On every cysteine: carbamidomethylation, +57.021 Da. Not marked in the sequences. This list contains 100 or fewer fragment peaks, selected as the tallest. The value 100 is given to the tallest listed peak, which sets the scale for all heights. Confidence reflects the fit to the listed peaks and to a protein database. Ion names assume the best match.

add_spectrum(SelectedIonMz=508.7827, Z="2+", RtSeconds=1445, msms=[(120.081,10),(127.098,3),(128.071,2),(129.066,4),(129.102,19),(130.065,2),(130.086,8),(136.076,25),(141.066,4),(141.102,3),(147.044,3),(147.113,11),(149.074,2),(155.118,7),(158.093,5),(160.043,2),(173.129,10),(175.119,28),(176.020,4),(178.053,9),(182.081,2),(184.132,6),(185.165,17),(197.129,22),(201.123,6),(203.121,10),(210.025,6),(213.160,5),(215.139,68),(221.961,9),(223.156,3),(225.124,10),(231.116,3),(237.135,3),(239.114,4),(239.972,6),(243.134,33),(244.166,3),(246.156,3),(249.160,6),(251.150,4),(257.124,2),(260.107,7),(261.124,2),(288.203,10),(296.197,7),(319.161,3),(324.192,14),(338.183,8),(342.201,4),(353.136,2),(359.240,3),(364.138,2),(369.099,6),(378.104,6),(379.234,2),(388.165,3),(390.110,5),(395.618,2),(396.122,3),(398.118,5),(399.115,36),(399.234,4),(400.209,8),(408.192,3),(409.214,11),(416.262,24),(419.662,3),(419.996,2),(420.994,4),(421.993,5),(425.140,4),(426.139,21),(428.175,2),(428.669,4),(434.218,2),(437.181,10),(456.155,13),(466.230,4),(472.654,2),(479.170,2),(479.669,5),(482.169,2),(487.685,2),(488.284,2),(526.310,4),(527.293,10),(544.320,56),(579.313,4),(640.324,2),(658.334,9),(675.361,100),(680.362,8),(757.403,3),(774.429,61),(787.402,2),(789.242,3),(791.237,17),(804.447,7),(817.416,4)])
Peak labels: 158.093 y1-NH3, 175.119 y1, 185.165 int LV-CO, 203.121 int VM-CO, 213.160 int LV, 215.139 a2, 225.124 b2-H2O, 231.116 int VM, 243.134 b2, 257.124 int QQ, 260.107 int MQ, 288.203 y2, 324.192 b3-H2O, 338.183 y5++, 342.201 b3, 388.165 int MQQ, 399.234 y3-NH3, 416.262 y3, 526.310 y4-H2O, 527.293 y4-NH3, 544.320 y4, 658.334 y5-NH3, 675.361 y5, 757.403 y6-NH3, 774.429 y6
Hits:
1. ELVMQQLR [0.99]
Mods: none
Chemical formula: C43H77N13O13S
Precursor error: +2.4 ppm
Explained intensity: 52%
Bonds covered: 6 of 7
Protein's organism: Homo sapiens
Neutral mass: 1015.551 Da
Order not shown by the fragments: E1-L2
Likely co-fragmented peptide: SLHTLFGDK (2+, m/z 509.27): 147.113 y1, 201.123 b2, 319.161 y3, 466.230 y4, 579.313 y5, 680.362 y6, 817.416 y7

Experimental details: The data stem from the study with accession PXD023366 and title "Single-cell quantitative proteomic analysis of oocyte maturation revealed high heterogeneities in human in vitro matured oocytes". The sample under study is from Homo sapiens. Experimental condition: material: oocyte (single cell); time: germinal vesicle stage; treatment: none (immature). The proteins underwent trypsin digestion. Run on Q Exactive HF, fragmented with HCD.